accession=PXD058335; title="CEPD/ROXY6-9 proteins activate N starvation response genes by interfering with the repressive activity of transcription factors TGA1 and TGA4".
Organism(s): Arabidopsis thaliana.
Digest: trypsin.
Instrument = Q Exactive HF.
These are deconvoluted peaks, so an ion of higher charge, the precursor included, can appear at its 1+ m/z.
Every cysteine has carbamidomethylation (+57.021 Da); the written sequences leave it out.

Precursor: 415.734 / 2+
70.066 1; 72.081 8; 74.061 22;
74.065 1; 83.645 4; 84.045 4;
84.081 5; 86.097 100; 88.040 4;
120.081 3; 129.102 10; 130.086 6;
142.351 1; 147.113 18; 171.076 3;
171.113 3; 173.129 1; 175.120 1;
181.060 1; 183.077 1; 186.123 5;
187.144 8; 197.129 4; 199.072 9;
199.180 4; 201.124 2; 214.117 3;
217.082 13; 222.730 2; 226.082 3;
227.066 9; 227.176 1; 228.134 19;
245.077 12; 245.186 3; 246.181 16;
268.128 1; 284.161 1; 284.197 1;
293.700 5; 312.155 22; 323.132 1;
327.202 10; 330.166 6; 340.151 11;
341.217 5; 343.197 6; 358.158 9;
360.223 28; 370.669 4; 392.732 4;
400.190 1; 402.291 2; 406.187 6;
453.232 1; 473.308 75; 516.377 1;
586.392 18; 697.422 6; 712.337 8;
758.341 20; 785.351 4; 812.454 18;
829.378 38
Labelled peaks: 72.08 imm. V, 74.06 imm. T, 84.08 imm. K-NH3, 86.10 imm. L/I, 88.04 imm. D, 129.10 y1-H2O, 130.09 y1-NH3, 147.11 y1, 186.12 int NV-CO, 199.18 int LI-CO, 214.12 int NV, 217.08 a2, 227.07 b2-H2O, 227.18 int LI, 228.13 int IN, 245.08 b2, 246.18 y2, 293.70 y5++, 327.20 int INV, 330.17 a3, 340.15 b3-H2O, 341.22 int LIN, 343.20 y3-NH3, 358.16 b3, 360.22 y3, 453.23 b4-H2O, 473.31 y4, 586.39 y5
Likeliest peptide: [+27.9949]-DTLINVK (0.50); DT[+27.9949]LINVK (0.40)
The fragments leave the site open.
Neutral mass: 829.453 Da